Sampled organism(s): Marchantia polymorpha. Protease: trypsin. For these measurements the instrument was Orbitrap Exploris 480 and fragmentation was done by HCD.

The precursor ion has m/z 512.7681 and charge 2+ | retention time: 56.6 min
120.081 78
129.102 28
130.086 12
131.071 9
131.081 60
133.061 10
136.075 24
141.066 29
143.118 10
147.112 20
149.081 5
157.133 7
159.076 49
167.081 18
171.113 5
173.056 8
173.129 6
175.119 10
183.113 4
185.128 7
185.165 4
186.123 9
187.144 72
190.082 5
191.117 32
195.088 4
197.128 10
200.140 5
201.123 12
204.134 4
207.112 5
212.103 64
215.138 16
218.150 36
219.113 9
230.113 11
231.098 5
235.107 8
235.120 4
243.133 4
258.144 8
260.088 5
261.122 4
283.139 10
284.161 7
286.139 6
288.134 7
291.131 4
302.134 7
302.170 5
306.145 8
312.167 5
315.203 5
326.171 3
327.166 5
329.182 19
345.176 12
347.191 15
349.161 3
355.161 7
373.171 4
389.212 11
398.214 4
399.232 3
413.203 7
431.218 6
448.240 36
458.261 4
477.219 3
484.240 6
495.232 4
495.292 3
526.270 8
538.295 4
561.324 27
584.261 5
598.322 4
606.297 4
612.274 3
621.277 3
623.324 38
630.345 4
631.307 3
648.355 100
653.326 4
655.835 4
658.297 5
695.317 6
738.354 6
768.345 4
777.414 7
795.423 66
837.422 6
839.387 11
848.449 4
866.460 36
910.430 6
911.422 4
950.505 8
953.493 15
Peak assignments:
* 147.112 = y1 +K
* 218.150 = y2 +A
* 347.191 = y3 +E
* 448.240 = y4 +T
* 561.324 = y5 +L
* 648.355 = y6 +S
* 795.423 = y7 +F
* 398.214 = y7++
* 866.460 = y8 +A
* 953.493 = y9 +S
* 159.076 = b2 +AS
* 230.113 = b3 +A
* 129.102 = y1-H2O
* 130.086 = y1-NH3
* 200.140 = y2-H2O
* 201.123 = y2-NH3
* 329.182 = y3-H2O
* 630.345 = y6-H2O
* 777.414 = y7-H2O
* 389.212 = y7-H2O++
* 848.449 = y8-H2O
* 141.066 = b2-H2O
* 212.103 = b3-H2O
* 131.081 = a2
* 187.144 = LT-CO internal
* 191.117 = AF-CO internal
* 197.128 = LT-H2O internal
* 207.112 = FS-CO internal
* 215.138 = LT internal
* 219.113 = AF internal
* 231.098 = TE internal
* 235.107 = FS internal
* 284.161 = SLT-H2O internal
* 288.134 = SAF-H2O internal
* 302.134 = TEA internal
* 302.170 = SLT internal
* 306.145 = SAF internal
* 120.081 = immonium F
Best hit: ASAFSLTEAK (99%)
Modified residues: none
Chemical formula: C45H73N11O16
Calculated monoisotopic mass: 1023.5237 Da
Error: -2.0 ppm
Matched intensity: 70%
Cleavages seen: 9 of 9
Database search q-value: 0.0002
Neutral mass: 1023.522 Da
Order not shown by the fragments: none